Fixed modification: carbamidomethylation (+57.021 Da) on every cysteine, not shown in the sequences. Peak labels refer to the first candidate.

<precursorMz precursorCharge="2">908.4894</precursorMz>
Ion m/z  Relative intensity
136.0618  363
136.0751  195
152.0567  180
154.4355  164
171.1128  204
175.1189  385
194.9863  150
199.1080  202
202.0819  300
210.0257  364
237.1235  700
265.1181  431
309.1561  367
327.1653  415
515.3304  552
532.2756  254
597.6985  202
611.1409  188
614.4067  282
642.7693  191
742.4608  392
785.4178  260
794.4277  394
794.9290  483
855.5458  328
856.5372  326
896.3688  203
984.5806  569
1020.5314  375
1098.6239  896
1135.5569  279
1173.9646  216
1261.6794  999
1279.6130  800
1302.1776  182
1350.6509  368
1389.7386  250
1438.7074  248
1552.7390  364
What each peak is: y10 1261.6794; y9 1098.6239; y8 984.5806; y4 515.3304; y13^2+i 794.9290; int PTQ 327.1653; y13^2 794.4277; y6 742.4608; y1 175.1189; int PTQ-18 309.1561; y7 855.5458; y5 614.4067; y13-18^2 785.4178; y11 1389.7386; imm Y 136.0751
Proposed sequence: IDPTQYNELQVNLIR (confidence 0.90)
Molecular formula: C80H130N22O26
Bonds covered: 10 of 14
Protein match: Histidine ammonia-lyase (hutH, P64415)
Taxon: Staphylococcus aureus
Measured neutral mass: 1814.964 Da
Order taken from the database: I1-D2, P3-T4, N12-I14
Further peaks fit a co-eluting peptide: TYNSAGSDFDLLEVER (2+, m/z 908.42): b2 265.1181; y4 532.2756; y8 1020.5314; y9 1135.5569; y11 1279.6130; y12 1350.6509

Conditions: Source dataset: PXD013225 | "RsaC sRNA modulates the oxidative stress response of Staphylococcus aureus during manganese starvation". The sample originates from Staphylococcus aureus. The study examines how the atypical small RNA RsaC of Staphylococcus aureus controls the oxidative stress response, manganese import and nutritional immunity. Label-free proteomics compared cytoplasmic proteins of tested strains grown for 6 h in BHI or in manganese-depleted (chelex-treated) BHI with or without added MnCl2. Experimental condition: material: cytoplasmic proteins; method: label-free nanoLC-MS/MS. Peptides were produced with trypsin as the protease.